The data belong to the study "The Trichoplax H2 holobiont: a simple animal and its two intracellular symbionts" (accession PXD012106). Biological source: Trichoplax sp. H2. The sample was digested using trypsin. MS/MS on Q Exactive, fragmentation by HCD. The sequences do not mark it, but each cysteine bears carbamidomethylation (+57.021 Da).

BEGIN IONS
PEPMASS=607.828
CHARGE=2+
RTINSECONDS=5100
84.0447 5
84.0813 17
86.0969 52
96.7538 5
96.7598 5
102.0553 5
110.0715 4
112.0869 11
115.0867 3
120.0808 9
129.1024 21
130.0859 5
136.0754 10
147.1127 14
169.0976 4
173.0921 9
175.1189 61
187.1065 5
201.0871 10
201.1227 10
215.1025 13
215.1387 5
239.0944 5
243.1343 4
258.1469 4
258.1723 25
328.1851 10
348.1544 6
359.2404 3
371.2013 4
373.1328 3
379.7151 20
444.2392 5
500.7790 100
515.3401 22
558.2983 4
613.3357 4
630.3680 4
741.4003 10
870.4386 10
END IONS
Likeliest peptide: VDLEQDAIRR - 99%
Modifications: none | Theoretical neutral mass: 1213.6415 Da | Share of listed intensity explained: 68% | Cleavages seen: 7 of 9 | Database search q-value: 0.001
Labelled peaks:
175.1189  y1 +R
515.3401  y4 +AIR
630.3680  y5 +D
379.7151  y6^2+ +Q
444.2392  y7^2+ +E
500.7790  y8^2+ +L
558.2983  y9^2+ +D
215.1025  b2 +VD
328.1851  b3 +L
613.3357  y5-NH3
741.4003  y6-NH3
371.2013  y6-NH3^2+
870.4386  y7-NH3
187.1065  a2
215.1387  internal LE-CO
243.1343  internal LE
373.1328  internal EQD
84.0447  imm. E-H2O
86.0969  imm. L/I
102.0553  imm. E
112.0869  imm. R-NH3